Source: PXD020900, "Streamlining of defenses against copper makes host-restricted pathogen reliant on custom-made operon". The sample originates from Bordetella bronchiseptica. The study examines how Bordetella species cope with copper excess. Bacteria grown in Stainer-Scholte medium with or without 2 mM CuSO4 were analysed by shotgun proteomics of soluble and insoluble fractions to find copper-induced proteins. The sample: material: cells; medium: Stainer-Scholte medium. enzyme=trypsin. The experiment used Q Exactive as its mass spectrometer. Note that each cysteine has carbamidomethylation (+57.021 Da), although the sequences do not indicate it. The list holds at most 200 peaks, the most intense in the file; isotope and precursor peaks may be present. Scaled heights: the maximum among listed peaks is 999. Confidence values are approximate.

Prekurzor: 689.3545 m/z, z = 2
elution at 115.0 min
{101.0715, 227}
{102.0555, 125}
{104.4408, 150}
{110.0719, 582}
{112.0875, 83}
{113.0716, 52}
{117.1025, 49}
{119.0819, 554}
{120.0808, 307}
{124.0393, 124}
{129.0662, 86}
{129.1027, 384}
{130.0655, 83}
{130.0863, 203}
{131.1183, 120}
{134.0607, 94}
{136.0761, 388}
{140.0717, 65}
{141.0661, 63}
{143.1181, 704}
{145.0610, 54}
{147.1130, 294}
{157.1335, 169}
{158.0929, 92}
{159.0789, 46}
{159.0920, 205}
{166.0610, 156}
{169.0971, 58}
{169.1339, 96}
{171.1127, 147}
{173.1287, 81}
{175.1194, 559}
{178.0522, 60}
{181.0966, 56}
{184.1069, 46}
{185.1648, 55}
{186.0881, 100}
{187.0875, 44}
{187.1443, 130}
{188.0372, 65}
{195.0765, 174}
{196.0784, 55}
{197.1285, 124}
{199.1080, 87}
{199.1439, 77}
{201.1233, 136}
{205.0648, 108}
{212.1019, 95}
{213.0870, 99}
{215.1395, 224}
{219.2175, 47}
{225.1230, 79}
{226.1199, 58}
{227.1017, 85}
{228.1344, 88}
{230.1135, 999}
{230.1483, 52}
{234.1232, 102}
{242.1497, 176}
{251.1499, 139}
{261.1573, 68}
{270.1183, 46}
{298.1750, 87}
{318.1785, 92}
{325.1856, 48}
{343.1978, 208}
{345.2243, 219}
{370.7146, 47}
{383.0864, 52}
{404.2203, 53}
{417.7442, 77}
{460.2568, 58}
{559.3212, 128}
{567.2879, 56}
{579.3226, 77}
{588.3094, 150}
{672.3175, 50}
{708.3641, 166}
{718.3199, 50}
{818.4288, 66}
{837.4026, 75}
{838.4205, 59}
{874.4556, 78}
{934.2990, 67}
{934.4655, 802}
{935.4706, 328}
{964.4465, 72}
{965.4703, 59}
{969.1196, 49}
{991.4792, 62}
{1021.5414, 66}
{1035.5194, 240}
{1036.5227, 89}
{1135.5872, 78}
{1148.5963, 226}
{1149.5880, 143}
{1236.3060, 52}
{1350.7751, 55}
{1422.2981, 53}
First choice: TQLTPEEYAVAR
Estimated confidence: confident
Alternatives: none in contention
Mods: none | Elemental formula: C60H96N16O21 | Calculated mass: 1376.6936 Da | Bond coverage: 8 of 11 | Protein: Peptide methionine sulfoxide reductase MsrB (msrB, A0ABR4RKE4) | Protein positions: 13-24 | Precursor neutral mass: 1376.694 Da | Order taken from the database: T1-Q2, Y8-A9, V10-A11
Ion assignments:
ion	m/z
imm(Q)	101.0715
imm(E)	102.0555
imm(R-NH3)	112.0875
imm(Y)	136.0761
y_1-NH3	158.0929
y_1	175.1194
b_2-H2O	212.1019
b_2-NH3	213.0870
b_2	230.1135
int. AVA	242.1497
b_3-H2O	325.1856
b_3	343.1978
y_3	345.2243
y_5	579.3226
y_6	708.3641
y_7	837.4026
y_8	934.4655
y_8 isotope	935.4706
y_9	1035.5194
y_9 isotope	1036.5227
y_10	1148.5963